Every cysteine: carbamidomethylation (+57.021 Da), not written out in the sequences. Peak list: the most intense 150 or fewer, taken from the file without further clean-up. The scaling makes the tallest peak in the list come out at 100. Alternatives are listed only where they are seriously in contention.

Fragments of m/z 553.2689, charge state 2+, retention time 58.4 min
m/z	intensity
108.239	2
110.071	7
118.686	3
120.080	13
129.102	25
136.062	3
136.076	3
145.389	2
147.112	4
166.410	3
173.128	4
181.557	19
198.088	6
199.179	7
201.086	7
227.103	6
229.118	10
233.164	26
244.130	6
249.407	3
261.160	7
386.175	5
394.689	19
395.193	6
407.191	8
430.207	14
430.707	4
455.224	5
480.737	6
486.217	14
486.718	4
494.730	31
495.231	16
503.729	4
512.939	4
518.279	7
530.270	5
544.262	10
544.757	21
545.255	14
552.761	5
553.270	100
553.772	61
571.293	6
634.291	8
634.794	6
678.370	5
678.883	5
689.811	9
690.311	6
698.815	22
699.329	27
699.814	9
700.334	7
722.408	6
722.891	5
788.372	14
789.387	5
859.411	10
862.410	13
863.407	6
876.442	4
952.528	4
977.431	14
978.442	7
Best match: KDYPFHAEV (0.99)
Mods: none
Molecular formula: C52H72N12O15
Error: -0.7 ppm
Bond coverage: 7 of 8
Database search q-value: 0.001
Source protein: Aldo-keto reductase family 1 member B1 (Akr1b1, P45376)
Protein positions: 308-316
Species: Mus musculus
Measured neutral mass: 1104.523 Da
Specificity: one end was not made by the enzyme
Ion assignments:
m/z 110.071: imm H
m/z 120.080: imm F
m/z 136.076: imm Y
m/z 201.086: internal AE
m/z 227.103: b2-NH3
m/z 229.118: y2-H2O
m/z 244.130: b2
m/z 386.175: b6-NH3 2+
m/z 394.689: b6 2+
m/z 395.193: b6 2+ 13C
m/z 407.191: b3
m/z 430.207: b7 2+
m/z 430.707: b7 2+ 13C
m/z 455.224: y4
m/z 486.217: b8-NH3 2+
m/z 486.718: b8-NH3 2+ 13C
m/z 494.730: b8 2+
m/z 495.231: b8 2+ 13C
m/z 544.262: p-H2O 2+
m/z 544.757: p-NH3 2+
m/z 545.255: p-NH3 2+ 13C
m/z 553.270: p 2+
m/z 553.772: p 2+ 13C
m/z 634.291: b5-NH3
m/z 788.372: b6
m/z 859.411: b7
m/z 862.410: y7
m/z 863.407: y7 13C
m/z 977.431: y8
m/z 978.442: y8 13C

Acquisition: Source organism: Mus musculus. Sample conditions: strain: immortalized bone-marrow-derived macrophages (iBMDM); material: cells; genotype: AOAH knockout; treatment: Pam3CSK4 priming then transfected Kdo2-lipid A (double stimulation); time: 6 h priming then 24 h transfection. The digestion used trypsin. Run on LTQ Orbitrap Elite, fragmented with HCD.